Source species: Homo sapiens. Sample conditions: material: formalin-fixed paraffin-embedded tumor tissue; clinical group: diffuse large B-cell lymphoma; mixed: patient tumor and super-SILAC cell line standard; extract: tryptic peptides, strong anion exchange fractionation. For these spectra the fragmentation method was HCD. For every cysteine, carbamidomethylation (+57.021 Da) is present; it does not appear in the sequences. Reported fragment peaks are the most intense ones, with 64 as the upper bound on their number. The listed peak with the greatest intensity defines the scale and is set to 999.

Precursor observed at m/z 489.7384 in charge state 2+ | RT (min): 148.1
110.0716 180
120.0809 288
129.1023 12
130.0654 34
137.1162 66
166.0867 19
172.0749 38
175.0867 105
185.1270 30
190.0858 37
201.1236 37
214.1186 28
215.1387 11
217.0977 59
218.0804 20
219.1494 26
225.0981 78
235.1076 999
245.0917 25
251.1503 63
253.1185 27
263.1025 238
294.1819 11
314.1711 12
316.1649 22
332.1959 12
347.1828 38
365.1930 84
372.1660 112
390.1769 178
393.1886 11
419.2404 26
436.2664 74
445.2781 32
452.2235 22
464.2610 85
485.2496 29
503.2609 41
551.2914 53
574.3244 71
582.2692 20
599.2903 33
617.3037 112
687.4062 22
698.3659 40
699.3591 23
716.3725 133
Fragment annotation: 166.0867 -> y1+ | 253.1185 -> y2+ | 390.1769 -> y3+ | 503.2609 -> y4+ | 617.3037 -> y5+ | 716.3725 -> y6+ | 263.1025 -> b2+ | 372.1660 -> y3-H2O+ | 485.2496 -> y4-H2O+ | 599.2903 -> y5-H2O+ | 698.3659 -> y6-H2O+ | 245.0917 -> b2-H2O+ | 235.1076 -> a2+ | 214.1186 -> int VN | 225.0981 -> int HS | 251.1503 -> int LH | 365.1930 -> int NLH | 452.2235 -> int NLHS | 464.2610 -> int VNLH | 110.0716 -> immonium H | 120.0809 -> immonium F
Proposed sequence: DFVNLHSF 99%
Modified residues: none
Theoretical neutral mass: 977.4607 Da
Precursor mass error: +1.6 ppm
Explained intensity: 76%
Bond coverage: 6 of 7
Source protein: Proto-oncogene vav (VAV1, P15498)
Position in protein: 445-452
Residues whose order the peaks leave open: D1-F2